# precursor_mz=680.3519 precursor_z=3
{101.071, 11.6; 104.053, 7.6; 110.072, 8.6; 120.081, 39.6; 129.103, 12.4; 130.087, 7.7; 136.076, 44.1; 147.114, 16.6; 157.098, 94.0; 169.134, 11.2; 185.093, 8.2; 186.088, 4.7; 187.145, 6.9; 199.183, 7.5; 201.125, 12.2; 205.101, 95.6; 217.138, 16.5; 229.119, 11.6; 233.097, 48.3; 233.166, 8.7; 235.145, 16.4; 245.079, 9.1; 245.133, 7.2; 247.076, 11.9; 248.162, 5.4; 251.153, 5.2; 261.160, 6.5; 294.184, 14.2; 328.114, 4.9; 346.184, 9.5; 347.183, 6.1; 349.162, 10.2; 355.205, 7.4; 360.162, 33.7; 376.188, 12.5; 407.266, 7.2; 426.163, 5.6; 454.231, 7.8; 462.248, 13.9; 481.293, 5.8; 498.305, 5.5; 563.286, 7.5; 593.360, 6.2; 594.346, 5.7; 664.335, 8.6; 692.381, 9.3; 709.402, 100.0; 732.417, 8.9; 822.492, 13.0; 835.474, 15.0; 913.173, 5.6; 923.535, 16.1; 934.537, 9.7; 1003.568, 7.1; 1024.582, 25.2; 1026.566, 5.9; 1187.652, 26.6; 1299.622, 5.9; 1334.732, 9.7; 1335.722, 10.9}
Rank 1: TMLMDLFYTTIPNHLTK - 0.99
Modifications: none; Formula: C93H147N21O26S2; Bond coverage: 11 of 16; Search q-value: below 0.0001; From protein: Protein AFG1 (AFG1, P32317); Taxon: Saccharomyces cerevisiae; Observed mass: 2038.034 Da
Fragment ions: y1 +K at 147.114; y2 +T at 248.162; y4 +HL at 498.305; y6 +PN at 709.402; y6++ at 355.205; y7 +I at 822.492; y8 +T at 923.535; y9 +T at 1024.582; y10 +Y at 1187.652; y11 +F at 1334.732; b2 +TM at 233.097; b3 +L at 346.184; y1-H2O at 129.103; y1-NH3 at 130.087; y5-H2O at 594.346; y6-NH3 at 692.381; a2 at 205.101; DL-CO internal at 201.125; ML-CO internal at 217.138; DL internal at 229.119; LF-CO internal at 233.166; ML internal at 245.133; MD internal at 247.076; HL internal at 251.153; LF internal at 261.160; PNH internal at 349.162; LMD internal at 360.162; DLF internal at 376.188; IPNH internal at 462.248; imm. M at 104.053; imm. H at 110.072; imm. F at 120.081; imm. Y at 136.076

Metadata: Sample organism: Saccharomyces cerevisiae. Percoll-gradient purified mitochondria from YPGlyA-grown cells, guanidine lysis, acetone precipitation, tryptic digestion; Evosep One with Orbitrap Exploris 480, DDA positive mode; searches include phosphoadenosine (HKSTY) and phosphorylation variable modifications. Experimental condition: material: mitochondria; genotype: wild type; method: Orbitrap Exploris 480, DDA positive mode. The digesting enzyme was trypsin. Fragmentation was done with HCD.